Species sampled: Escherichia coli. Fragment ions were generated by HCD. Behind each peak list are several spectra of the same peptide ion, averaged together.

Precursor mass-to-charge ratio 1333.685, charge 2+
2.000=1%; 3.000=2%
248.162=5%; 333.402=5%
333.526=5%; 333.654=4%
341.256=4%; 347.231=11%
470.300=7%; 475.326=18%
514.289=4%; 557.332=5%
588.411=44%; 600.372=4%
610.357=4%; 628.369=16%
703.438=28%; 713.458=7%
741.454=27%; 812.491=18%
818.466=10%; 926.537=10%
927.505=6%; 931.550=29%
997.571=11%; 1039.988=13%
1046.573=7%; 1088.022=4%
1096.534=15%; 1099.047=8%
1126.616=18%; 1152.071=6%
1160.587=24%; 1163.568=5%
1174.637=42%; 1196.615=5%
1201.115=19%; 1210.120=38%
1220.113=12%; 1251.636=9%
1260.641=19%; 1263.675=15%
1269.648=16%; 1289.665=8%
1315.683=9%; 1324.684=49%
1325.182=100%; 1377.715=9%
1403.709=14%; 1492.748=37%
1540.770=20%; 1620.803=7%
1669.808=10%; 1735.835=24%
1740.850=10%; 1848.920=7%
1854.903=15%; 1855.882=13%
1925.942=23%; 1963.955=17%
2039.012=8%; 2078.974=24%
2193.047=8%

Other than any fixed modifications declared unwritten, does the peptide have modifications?
None.

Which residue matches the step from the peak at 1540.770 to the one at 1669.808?
Measured gap 129.038 versus residue mass 129.043: a match to glutamate (E).

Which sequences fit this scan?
{"KVLESAIANAEHNDGADIDDLKVTK": 0.99}

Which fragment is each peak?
{"248.162": "y2", "347.231": "y3", "475.326": "y4", "588.411": "y5", "703.438": "y6", "818.466": "y7", "931.550": "y8", "1046.573": "y9", "1174.637": "y11", "1289.665": "y12", "1403.709": "y13", "1540.770": "y14", "1669.808": "y15", "1740.850": "y16", "1854.903": "y17", "1925.942": "y18", "2039.012": "y19", "1099.047": "y21^2", "1163.568": "y22^2", "1220.113": "y23^2", "1269.648": "y24^2", "341.256": "b3", "470.300": "b4", "557.332": "b5", "628.369": "b6", "741.454": "b7", "812.491": "b8", "926.537": "b9", "997.571": "b10", "1126.616": "b11", "1263.675": "b12", "1377.715": "b13", "1492.748": "b14", "1620.803": "b16", "1735.835": "b17", "1848.920": "b18", "1963.955": "b19", "2078.974": "b20", "1039.988": "b20^2", "1096.534": "b21^2", "1160.587": "b22^2", "1210.120": "b23^2", "1260.641": "b24^2", "610.357": "b6-H2O", "1088.022": "b21-NH3^2", "1152.071": "b22-NH3^2", "1201.115": "b23-H2O^2", "1251.636": "b24-H2O^2", "600.372": "a6", "713.458": "a7", "1324.684": "prec-H2O^2", "1325.182": "prec-NH3^2", "1855.882": "y17 13C"}

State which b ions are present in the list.
b3, b4, b5, b6, b7, b8, b9, b10, b11, b12, b13, b14, b16, b17, b18, b19, b20, b21, b22, b23 and b24.

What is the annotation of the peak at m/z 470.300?
m/z 470.300: b4, the first 4 residues (KVLE), charge 1+.

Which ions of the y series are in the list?
y2, y3, y4, y5, y6, y7, y8, y9, y11, y12, y13, y14, y15, y16, y17, y18, y19, y21, y22, y23 and y24.

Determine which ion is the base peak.
For m/z 1325.182, the assignment is prec-NH3^2: the whole peptide after loss of ammonia.